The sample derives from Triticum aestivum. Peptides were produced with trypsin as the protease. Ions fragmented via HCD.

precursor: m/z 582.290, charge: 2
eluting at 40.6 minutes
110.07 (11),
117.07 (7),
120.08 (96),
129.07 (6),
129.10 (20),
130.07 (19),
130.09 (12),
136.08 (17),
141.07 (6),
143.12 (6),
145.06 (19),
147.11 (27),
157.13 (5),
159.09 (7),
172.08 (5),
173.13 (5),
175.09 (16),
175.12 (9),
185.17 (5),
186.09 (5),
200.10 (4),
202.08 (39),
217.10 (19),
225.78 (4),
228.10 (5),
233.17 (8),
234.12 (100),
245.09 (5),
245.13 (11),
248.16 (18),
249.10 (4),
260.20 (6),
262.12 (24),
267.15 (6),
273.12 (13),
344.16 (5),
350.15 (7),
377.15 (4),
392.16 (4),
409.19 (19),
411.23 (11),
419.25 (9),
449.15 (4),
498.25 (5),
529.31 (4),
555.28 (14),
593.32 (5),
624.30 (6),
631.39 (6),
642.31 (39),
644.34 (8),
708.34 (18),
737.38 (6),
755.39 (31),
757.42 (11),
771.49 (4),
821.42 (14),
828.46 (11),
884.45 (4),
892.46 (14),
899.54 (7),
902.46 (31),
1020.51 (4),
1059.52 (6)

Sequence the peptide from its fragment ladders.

The uncharged mass of the precursor at m/z 582.290 (2+) is 1162.565 Da.

Reading the y ions from the C-terminus, with water plus a proton (19.018) as the start:
y1 147.11: +128.09 = K
y2 248.16: +101.05 = T
y3 411.23: +163.07 = Y
y4 498.25: +87.02 = S
y5 555.28: +57.03 = G
y6 642.31: +87.03 = S
y7 755.39: +113.08 = L/I
y8 902.46: +147.07 = F
Step from the final y ion to the whole peptide (MH+): 261.11 = possibly F + N (order not shown)

Stepping through the b ions from the N-terminus, beginning from a proton (1.007):
b2 262.12: +261.11 = possibly F + N (order not shown)
b3 409.19: +147.07 = F

Result: [261.11]FLSGSYTK, incomplete where a mass is shown. Each L may be isoleucine.

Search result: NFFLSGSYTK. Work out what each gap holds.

Gap 261.11 -> NF (261.111)
Calculated mass 1162.566 Da; observed 1162.565 Da.

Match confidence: 0.99
Fragment annotation: imm F (120.08), y1-H2O (129.10), y1-NH3 (130.09), imm Y (136.08), y1 (147.11), a2 (234.12), b2-NH3 (245.09), y2 (248.16), b2 (262.12), b3-NH3 (392.16), b3 (409.19), y3 (411.23), y4 (498.25), y5 (555.28), y6-H2O (624.30), y6 (642.31), y7-H2O (737.38), y7 (755.39), y8-H2O (884.45), y8 (902.46)
Probably co-isolated: SGGAAIDM(ox)WIK, charge 2, m/z 582.79; its peaks: b2 (145.06), b3 (202.08), y2 (260.20), b4 (273.12), b5 (344.16), y5 (708.34), y6 (821.42), y7 (892.46)